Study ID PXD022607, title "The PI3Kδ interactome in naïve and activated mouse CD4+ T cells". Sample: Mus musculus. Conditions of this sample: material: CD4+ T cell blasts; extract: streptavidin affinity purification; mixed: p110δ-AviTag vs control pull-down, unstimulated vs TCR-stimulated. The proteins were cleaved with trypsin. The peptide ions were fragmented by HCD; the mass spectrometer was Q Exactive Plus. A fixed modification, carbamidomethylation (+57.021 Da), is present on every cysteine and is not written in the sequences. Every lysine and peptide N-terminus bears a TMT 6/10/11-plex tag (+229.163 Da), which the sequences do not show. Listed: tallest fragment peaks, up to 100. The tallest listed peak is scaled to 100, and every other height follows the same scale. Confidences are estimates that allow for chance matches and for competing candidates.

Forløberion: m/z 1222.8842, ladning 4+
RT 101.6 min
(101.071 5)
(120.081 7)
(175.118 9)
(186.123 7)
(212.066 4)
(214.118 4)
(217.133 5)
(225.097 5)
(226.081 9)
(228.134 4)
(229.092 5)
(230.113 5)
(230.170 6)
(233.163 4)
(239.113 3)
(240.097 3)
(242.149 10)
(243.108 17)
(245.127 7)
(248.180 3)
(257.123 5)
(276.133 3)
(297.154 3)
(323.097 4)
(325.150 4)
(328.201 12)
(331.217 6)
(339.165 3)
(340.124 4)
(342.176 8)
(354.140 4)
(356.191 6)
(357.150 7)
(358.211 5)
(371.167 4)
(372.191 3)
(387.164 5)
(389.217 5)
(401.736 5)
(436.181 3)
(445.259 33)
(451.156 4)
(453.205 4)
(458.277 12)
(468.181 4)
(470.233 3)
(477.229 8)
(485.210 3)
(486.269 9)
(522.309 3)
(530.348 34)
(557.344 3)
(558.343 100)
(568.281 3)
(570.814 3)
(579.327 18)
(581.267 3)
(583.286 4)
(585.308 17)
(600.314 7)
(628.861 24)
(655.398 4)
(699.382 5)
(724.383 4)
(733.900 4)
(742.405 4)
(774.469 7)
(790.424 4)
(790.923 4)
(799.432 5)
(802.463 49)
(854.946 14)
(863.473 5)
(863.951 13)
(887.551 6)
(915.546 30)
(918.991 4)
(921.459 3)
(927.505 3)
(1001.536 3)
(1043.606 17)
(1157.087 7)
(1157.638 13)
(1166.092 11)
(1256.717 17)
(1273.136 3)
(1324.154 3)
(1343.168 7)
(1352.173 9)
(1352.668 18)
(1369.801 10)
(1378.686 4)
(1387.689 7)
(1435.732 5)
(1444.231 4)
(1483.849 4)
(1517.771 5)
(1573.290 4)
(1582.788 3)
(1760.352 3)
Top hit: TNIPFLQNVLNNQQFLAGTVDTQFIDENP(+15.99)ELFQLRPAQNR
Est. probability: 30%
Assigned peaks: 558.343 b3+, 802.463 b5+, 530.348 a3+, 445.259 b2+, 915.546 b6+, 1352.668 y23++, 1256.717 b9+, 243.108 int(QN), 1043.606 b7+, 585.308 y5+, 1157.638 b8+, 1369.801 b10+, 242.149 int(LQ), 175.118 y1+, 486.269 int(PFLQ), 342.176 int(QNV), 245.127 int(PF), 600.314 int(PFLQN), 186.123 int(NV-CO), 120.081 immonium F, 357.150 int(NNQ), 774.469 a5+, 230.170 tag ion, 331.217 b1+, 356.191 int(LQN), 887.551 a6+, 1435.732 y25-H2O++, 358.211 int(IPF), 101.071 immonium Q, 257.123 int(QQ), 699.382 int(PFLQNV), 230.113 int(TQ), 389.217 int(FLQ), 217.133 int(PF-CO), 229.092 int(NN), 790.923 y13-H2O++, 1483.849 b11+, 371.167 int(NQQ), 655.398 b4+, 724.383 y6-NH3+, 1573.290 y27-H2O++, 733.900 y12-H2O++, 228.134 int(NI), 214.118 int(NV), 297.154 int(PAQ), 470.233 int(LNNQ), 485.210 int(NNQQ), 276.133 int(QF), 568.281 y5-NH3+, 1760.352 y30++, 1324.154 y22++